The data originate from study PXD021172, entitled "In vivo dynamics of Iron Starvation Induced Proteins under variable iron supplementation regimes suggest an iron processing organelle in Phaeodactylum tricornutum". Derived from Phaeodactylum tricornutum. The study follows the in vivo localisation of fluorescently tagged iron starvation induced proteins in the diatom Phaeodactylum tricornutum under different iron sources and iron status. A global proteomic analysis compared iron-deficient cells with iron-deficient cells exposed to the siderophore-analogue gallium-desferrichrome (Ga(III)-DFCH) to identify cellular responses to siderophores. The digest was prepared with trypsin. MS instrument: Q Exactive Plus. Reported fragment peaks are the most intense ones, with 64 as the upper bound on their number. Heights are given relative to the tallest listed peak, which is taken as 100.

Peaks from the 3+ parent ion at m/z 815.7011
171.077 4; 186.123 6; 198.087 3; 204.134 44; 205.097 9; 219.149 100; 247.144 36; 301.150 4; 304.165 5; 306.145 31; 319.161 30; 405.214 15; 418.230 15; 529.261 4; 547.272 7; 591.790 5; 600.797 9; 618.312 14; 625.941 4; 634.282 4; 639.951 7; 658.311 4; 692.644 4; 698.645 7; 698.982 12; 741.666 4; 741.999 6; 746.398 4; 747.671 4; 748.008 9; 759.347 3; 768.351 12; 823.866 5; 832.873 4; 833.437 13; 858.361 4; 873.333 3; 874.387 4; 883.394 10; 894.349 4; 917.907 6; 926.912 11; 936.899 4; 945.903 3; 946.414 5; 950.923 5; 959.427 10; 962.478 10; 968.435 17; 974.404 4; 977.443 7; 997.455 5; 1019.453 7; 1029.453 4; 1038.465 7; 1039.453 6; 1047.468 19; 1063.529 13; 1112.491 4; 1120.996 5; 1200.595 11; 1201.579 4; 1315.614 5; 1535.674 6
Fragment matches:
- 204.134: y2+ +GK
- 319.161: y3+ +D
- 418.230: y4+ +V
- 547.272: y5+ +E
- 618.312: y6+ +A
- 746.398: y7+ +K
- 833.437: y8+ +S
- 962.478: y9+ +E
- 1063.529: y10+ +T
- 1200.595: y11+ +H
- 600.797: y11++
- 1315.614: y12+ +D
- 658.311: y12++
- 768.351: y14++ +GY
- 832.873: y15++ +E
- 883.394: y16++ +T
- 926.912: y17++ +S
- 977.443: y18++ +T
- 247.144: b2+ +VF
- 304.165: b3+ +G
- 186.123: y2-H2O+
- 301.150: y3-H2O+
- 529.261: y5-H2O+
- 591.790: y11-H2O++
- 759.347: y14-H2O++
- 823.866: y15-H2O++
- 874.387: y16-H2O++
- 917.907: y17-H2O++
- 968.435: y18-H2O++
- 219.149: a2+
- 205.097: int. FG
Peptide call: VFGM(+57.02)TSTEGYDHTESKAEVDGK
Chance of being right: 60%
Alternative assignments: (+57.02)-VFGMTSTEGYDHTESKAEVDGK - 10%
Precursor neutral mass: 2444.081 Da